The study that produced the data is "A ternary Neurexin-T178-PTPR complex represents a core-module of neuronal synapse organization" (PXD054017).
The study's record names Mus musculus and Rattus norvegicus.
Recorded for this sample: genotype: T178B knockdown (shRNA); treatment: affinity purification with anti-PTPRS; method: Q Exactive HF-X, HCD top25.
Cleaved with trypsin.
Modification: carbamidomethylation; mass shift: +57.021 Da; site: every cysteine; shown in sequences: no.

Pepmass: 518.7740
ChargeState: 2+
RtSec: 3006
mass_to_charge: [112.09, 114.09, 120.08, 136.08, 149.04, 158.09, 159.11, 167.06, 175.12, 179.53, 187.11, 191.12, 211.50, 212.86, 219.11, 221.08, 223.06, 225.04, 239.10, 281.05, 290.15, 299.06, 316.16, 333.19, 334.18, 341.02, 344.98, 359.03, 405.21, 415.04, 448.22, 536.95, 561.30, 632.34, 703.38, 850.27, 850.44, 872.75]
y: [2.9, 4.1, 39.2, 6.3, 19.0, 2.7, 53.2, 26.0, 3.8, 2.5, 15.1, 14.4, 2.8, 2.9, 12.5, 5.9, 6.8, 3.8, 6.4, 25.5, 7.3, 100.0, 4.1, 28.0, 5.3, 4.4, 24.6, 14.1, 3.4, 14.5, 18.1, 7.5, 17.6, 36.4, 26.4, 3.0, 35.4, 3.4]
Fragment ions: 112.09 is R-NH3 immonium, 120.08 is F immonium, 158.09 is y1-NH3, 159.11 is a2, 175.12 is y1, 187.11 is b2, 191.12 is internal-FA-CO, 219.11 is internal-FA, 290.15 is internal-FAA, 316.16 is b3-H2O, 333.19 is y3, 334.18 is b3, 405.21 is b4, 448.22 is y4, 561.30 is y5, 632.34 is y6, 703.38 is y7, 850.44 is y8
Candidate: SVFAALDTGR
How sure: 99%
PTMs: none | Theoretical neutral mass: 1035.5349 Da | Precursor error: -1.4 ppm | Bonds covered: 7 of 9 | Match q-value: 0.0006 | Residues whose order the peaks leave open: S1-V2, T8-G9